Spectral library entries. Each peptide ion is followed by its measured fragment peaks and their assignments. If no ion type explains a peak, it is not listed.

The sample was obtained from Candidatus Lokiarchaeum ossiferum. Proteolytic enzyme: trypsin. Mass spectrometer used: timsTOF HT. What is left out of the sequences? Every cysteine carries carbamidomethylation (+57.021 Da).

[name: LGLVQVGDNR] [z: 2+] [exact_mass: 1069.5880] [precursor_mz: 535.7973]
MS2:
289.16[177] [y2];
355.27[40] [a4];
383.26[64] [b4];
385.20[83] [y7-H2O++];
394.21[60] [y7++];
398.24[71] [int(GLVQ)];
444.18[50] [y4-NH3];
461.21[448] [y4];
493.30[49] [b5-H2O];
511.32[70] [b5];
527.29[46] [precursor-NH3++];
560.28[715] [y5];
671.31[126] [y6-NH3];
688.34[999] [y6];
787.40[534] [y7];
957.51[54] [y9]
Conf.: very high

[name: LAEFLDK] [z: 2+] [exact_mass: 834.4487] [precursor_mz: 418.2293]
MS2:
244.13[47] [y2-H2O];
262.14[136] [y2];
277.12[32] [int(EF)];
314.17[23] [b3];
348.15[27] [int(AEF)];
375.22[171] [y3];
433.24[22] [a4];
461.24[17] [b4];
505.23[127] [int(EFLD)];
522.29[211] [y4];
633.32[156] [y5-H2O];
651.33[747] [y5];
722.37[999] [y6]
Conf.: very high

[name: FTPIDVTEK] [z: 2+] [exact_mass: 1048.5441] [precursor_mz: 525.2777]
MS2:
221.13[141] [a2];
377.20[60] [y3];
401.22[537] [y7++];
425.24[35] [int(PIDV)];
451.75[40] [y8++];
591.30[330] [y5];
655.33[70] [int(PIDVTE)];
704.38[242] [y6];
784.41[28] [y7-NH3];
801.43[999] [y7]
Conf.: very high

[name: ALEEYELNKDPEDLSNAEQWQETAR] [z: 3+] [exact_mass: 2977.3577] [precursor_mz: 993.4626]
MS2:
443.21[266] [b4];
459.22[211] [y4-NH3];
459.73[226] [y7++];
476.24[591] [y4];
586.29[400] [y5-H2O];
603.29[242] [b10++];
604.31[999] [y5];
735.32[276] [b6];
773.85[195] [b13++];
774.35[210] [y13++];
790.39[611] [y6];
830.39[370] [b14++];
873.91[352] [b15++];
887.41[366] [y15++];
918.44[190] [y7];
987.46[304] [precursor-H2O+++];
987.78[676] [precursor-NH3+++];
1030.96[410] [b18++];
1047.49[685] [y8];
1066.00[320] [y18++];
1094.99[443] [b19++];
1118.53[373] [y9];
1188.54[308] [b10-NH3];
1232.56[204] [y10]
Conf.: very high